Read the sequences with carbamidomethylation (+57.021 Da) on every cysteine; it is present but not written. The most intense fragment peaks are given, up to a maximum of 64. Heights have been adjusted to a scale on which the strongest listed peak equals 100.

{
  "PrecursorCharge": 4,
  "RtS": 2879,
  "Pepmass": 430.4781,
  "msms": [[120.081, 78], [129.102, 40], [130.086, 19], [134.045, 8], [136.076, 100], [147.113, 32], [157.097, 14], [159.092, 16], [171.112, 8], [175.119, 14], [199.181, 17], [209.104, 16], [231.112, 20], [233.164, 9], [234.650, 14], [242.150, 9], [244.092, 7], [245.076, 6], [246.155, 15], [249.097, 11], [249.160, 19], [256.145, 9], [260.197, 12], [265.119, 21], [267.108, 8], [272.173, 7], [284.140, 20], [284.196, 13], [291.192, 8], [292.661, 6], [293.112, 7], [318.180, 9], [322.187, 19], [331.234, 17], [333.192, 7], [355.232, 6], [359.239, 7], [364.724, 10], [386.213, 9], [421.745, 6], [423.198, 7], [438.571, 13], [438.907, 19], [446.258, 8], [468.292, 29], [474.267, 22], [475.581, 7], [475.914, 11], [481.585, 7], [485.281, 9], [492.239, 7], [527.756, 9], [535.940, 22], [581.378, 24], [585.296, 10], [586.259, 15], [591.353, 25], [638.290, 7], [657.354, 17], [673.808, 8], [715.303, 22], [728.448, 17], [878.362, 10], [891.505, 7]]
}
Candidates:
* LYEHGVEYFLHAIK (prob. 0.99)
Molecular formula: C83H119N19O21 | Monoisotopic mass: 1717.8828 Da | Bonds covered: 10 of 13 | Species: Psylliodes chrysocephalus | Measured neutral mass: 1717.883 Da | Residues the ladder does not order: H4-E7
Ion assignments: 147.11 y1 +K | 260.20 y2 +I | 331.23 y3 +A | 468.29 y4 +H | 234.65 y4^2 | 581.38 y5 +L | 291.19 y5^2 | 728.45 y6 +F | 364.72 y6^2 | 891.51 y7 +Y | 446.26 y7^2 | 657.35 y11^2 | 438.57 y11^3 | 481.59 y12^3 +E | 535.94 y13^3 +Y | 129.10 y1-H2O | 130.09 y1-NH3 | 249.16 a2 | 157.10 internal GV | 209.10 internal HA | 249.10 internal EH-H2O | 265.12 internal YE-CO | 267.11 internal EH | 293.11 internal YE | 322.19 internal LHA | 423.20 internal EHGV | 120.08 F immonium | 136.08 Y immonium | 438.91 y11^3 isotope

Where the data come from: Derived from Psylliodes chrysocephalus. The digesting enzyme was trypsin. For these measurements the instrument was Q Exactive and fragmentation was done by HCD.